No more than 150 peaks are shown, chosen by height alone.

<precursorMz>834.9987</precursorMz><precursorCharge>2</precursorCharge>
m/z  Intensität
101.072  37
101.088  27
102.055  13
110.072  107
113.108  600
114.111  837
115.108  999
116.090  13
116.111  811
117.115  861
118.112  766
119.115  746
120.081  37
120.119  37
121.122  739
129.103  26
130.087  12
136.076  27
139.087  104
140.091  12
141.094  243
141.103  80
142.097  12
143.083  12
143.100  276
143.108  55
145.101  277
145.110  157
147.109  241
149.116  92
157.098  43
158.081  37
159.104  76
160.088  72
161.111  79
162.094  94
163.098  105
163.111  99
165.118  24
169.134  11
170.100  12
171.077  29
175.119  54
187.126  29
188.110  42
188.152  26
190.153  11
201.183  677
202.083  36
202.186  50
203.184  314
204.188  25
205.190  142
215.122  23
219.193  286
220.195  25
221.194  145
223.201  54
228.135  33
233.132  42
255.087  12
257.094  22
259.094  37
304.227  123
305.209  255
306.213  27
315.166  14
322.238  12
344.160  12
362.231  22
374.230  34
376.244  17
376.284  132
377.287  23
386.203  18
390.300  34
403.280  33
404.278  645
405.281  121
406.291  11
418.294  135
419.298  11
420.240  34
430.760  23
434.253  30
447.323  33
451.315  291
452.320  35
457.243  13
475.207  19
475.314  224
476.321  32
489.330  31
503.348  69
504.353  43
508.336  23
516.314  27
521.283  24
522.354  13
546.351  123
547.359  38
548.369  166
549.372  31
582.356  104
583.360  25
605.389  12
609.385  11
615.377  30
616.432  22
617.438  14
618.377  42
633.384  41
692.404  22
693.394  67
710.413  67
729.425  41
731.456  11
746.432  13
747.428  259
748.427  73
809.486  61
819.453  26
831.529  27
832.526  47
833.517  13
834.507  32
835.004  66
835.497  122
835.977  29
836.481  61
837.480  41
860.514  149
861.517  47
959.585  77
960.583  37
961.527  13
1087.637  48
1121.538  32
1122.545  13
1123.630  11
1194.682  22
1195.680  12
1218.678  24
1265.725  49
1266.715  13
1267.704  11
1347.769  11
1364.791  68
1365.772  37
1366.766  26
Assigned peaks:
101.072: imm(Q)
113.108: reporter ion
114.111: reporter ion
115.108: reporter ion
116.111: reporter ion
117.115: reporter ion
118.112: reporter ion
119.115: reporter ion
120.119: reporter ion
121.122: reporter ion
305.209: intact tag
306.213: intact tag isotope
315.166: int SNI
376.284: a1+
377.287: a1+ isotope
386.203: int ASNI
404.278: b1+
405.281: b1+ isotope
447.323: a2+
451.315: y1+
452.320: y1+ isotope
475.314: b2+
476.321: b2+ isotope
546.351: b3+
547.359: b3+ isotope
582.356: y2+
583.360: y2+ isotope
605.389: a4+
615.377: b4-H2O+
633.384: b4+
692.404: y3-H2O+
693.394: y3-NH3+
710.413: y3+
729.425: b5-H2O+
747.428: b5+
748.427: b5+ isotope
809.486: y4+
860.514: b6+
861.517: b6+ isotope
959.585: b7+
960.583: b7+ isotope
1087.637: b8+
1123.630: y7+
1194.682: y8+
1195.680: y8+ isotope
1218.678: b9+
1265.725: y9+
Interpretation: [iTRAQ8plex]-VAASNIVQMK[iTRAQ8plex]
P(correct): 99%
Modifications: an iTRAQ 8-plex tag on the N-terminus and an iTRAQ 8-plex tag on K10 | Monoisotopic mass: 1667.9854 Da | Share of listed intensity explained: 60% | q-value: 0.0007 | Protein: Proteasome subunit beta type-2 (PSMB2, P49721) | Organism: Homo sapiens | Measured neutral mass: 1667.983 Da | Order not shown by the fragments: none

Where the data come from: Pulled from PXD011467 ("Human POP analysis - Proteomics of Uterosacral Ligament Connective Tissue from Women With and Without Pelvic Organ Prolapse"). The sample was obtained from Homo sapiens. Sample conditions: material: uterosacral ligament connective tissue. enzyme=trypsin. Source instrument: Q Exactive.